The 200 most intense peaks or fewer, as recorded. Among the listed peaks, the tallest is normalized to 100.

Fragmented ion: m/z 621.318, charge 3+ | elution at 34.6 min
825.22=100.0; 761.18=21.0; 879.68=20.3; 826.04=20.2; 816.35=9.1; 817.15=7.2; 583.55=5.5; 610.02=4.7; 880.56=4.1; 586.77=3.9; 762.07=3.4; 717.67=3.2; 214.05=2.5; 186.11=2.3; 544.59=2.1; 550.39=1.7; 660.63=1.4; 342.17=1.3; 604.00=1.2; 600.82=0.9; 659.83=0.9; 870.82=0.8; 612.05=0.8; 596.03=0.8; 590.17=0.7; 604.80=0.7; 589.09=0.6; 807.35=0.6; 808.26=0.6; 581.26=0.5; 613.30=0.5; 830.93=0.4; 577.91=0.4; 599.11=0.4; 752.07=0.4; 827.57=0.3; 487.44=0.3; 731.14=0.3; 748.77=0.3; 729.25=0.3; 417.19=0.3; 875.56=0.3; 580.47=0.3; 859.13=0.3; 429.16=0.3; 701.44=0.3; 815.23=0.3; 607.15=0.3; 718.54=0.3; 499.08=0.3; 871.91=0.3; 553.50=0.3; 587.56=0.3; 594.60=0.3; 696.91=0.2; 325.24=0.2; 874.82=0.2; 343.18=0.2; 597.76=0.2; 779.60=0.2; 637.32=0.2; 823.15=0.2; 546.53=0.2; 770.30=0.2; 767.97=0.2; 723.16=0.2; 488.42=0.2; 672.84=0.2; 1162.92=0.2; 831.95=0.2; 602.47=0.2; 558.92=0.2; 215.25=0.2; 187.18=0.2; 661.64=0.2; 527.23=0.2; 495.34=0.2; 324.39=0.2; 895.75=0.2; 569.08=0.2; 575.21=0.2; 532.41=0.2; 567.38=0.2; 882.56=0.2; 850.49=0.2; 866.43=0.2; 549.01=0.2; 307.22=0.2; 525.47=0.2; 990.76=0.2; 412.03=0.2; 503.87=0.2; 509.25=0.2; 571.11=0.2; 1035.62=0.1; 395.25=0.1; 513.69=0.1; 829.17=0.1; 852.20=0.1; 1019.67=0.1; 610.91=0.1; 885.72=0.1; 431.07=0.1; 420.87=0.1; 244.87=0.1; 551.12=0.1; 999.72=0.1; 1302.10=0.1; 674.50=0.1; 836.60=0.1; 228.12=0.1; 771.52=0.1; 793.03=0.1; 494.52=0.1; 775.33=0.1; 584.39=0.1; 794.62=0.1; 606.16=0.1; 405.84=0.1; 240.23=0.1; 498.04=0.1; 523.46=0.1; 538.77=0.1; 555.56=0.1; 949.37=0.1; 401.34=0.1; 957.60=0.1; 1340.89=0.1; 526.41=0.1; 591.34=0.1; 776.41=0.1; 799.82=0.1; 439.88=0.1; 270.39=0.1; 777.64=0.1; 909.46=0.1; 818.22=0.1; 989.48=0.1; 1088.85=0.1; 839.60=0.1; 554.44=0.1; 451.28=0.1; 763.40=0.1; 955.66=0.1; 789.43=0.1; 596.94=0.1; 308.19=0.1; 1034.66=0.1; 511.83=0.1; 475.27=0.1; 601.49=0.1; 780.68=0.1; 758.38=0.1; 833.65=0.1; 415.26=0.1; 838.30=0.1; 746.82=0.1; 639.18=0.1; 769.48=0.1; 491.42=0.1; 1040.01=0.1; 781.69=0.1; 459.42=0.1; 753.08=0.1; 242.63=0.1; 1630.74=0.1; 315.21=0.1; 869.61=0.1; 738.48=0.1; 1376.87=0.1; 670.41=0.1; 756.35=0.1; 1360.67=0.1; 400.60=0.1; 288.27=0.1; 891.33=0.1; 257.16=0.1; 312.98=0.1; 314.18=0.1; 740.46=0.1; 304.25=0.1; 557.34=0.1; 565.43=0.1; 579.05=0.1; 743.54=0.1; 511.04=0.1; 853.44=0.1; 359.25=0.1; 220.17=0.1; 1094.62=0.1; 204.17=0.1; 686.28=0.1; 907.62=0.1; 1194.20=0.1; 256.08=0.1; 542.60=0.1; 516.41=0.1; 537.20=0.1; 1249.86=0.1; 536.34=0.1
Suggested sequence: NVQSDAAAVQEFDRLAK
Conf.: 0.90
Modifications: none | Elemental formula: C79H128N24O28 | Backbone bonds with an ion: 4 of 16 | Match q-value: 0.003 | Protein match: Small ribosomal subunit protein bS6 (rpsF, P21468) | Protein positions: 64-80 | Protein's organism: Bacillus subtilis | Measured neutral mass: 1860.932 Da | Cleavage: one end was not made by the enzyme | Residues whose order the peaks leave open: D5-K17
Labelled peaks:
  186.11 a2
  214.05 b2
  583.55 y16+++
  717.67 y13++
  761.18 y14++
  816.35 y15-NH3++ or y15-H2O++
  825.22 y15++

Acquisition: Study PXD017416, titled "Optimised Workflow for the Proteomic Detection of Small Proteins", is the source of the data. The sample analysed here came from Bacillus subtilis subsp. subtilis str. 168. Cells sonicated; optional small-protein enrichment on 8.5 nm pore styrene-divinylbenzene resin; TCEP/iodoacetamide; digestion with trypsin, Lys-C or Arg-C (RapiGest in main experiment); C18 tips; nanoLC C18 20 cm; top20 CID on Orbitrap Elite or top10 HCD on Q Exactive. Sample details: strain: 168 trp+; material: cells (intracellular proteins); extract: Lys-C digest; method: LTQ Orbitrap Elite, CID. Digestion of the proteins employed trypsin. Precursor fragmentation: CID. Fragments were measured at unit resolution, so match them within 0.5 m/z.